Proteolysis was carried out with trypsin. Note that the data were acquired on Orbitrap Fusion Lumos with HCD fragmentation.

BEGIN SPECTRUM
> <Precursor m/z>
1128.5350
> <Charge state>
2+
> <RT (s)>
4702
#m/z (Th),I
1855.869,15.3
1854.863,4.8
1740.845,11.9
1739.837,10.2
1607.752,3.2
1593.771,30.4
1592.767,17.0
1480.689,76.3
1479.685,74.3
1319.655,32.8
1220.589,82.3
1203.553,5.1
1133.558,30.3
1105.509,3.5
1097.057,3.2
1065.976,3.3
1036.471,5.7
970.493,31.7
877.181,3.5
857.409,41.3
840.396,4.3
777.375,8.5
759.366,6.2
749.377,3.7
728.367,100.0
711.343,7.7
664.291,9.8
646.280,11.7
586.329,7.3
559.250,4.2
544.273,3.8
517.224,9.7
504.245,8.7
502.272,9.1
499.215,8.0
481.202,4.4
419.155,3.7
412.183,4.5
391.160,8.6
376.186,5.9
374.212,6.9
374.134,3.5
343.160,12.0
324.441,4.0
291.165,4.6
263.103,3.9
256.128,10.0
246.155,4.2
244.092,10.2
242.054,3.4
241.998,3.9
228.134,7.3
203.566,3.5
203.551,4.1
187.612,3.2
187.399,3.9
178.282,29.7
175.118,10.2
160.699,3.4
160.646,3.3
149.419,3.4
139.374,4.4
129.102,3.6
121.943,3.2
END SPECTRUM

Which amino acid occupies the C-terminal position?
Arginine, written R.

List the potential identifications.
SSVQDFIC[Carbamidomethyl]VSYLEPEQQAR (99%)

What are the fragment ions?
175.118 y1, 246.155 y2, 374.212 y3, 502.272 y4, 728.367 y6, 857.409 y7, 970.493 y8, 1133.558 y9, 1220.589 y10, 1319.655 y11, 1479.685 y12, 1592.767 y13, 1739.837 y14, 1854.863 y15, 517.224 b5, 664.291 b6, 777.375 b7, 1036.471 b9, 711.343 y6-NH3, 1203.553 y10-NH3, 256.128 b3-H2O, 499.215 b5-H2O, 646.280 b6-H2O, 759.366 b7-H2O, 749.377 a7, 228.134 int. VQ, 244.092 int. QD, 263.103 int. DF, 343.160 int. VQD, 376.186 int. DFI, 391.160 int. QDF, 504.245 int. QDFI, 1480.689 y12 13C, 1593.771 y13 13C, 1740.845 y14 13C